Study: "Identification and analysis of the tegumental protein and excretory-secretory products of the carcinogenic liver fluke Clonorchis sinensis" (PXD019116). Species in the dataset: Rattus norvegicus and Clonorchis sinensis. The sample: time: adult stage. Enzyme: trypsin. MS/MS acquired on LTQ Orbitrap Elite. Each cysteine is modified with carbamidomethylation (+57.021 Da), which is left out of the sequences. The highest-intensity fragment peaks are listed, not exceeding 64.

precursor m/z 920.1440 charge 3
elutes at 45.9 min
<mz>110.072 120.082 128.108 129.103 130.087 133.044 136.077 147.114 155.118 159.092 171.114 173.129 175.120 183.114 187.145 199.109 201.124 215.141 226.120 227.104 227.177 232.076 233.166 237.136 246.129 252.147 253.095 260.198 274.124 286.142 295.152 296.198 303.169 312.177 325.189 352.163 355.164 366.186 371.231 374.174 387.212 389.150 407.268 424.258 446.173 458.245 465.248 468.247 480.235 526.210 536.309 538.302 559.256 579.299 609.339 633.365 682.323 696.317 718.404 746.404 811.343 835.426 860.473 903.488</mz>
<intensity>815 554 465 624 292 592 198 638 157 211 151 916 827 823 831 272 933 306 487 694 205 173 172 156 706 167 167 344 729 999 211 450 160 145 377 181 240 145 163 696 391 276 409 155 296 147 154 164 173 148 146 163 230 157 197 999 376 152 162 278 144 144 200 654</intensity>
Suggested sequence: VTLGDLCLLACLDHVDKSDPEFLK
Confidence in the match: 90%
PTMs: only the fixed ones
Bond coverage: 8 of 23
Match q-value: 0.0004
Fragment annotation: Imm-H 110.07; Imm-F 120.08; y1-H2O+ 129.10; y1-NH3+ 130.09; Imm-C(cam) 133.04; y1+ 147.11; a2+ 173.13; b2-H2O+ 183.11; b2+ 201.12; y2+ 260.20; internal-LGD 286.14; b3-H2O+ 296.20; internal-DHV 352.16; y6-NH3++ 366.19; b4+ 371.23; internal-PEF 374.17; internal-DLC 389.15; y3+ 407.27; internal-GDLC 446.17; internal-CLLA 458.25; internal-LDHV 465.25; b5-H2O+ 468.25; internal-CLDH 526.21; y4+ 536.31; y5+ 633.37; y7+ 835.43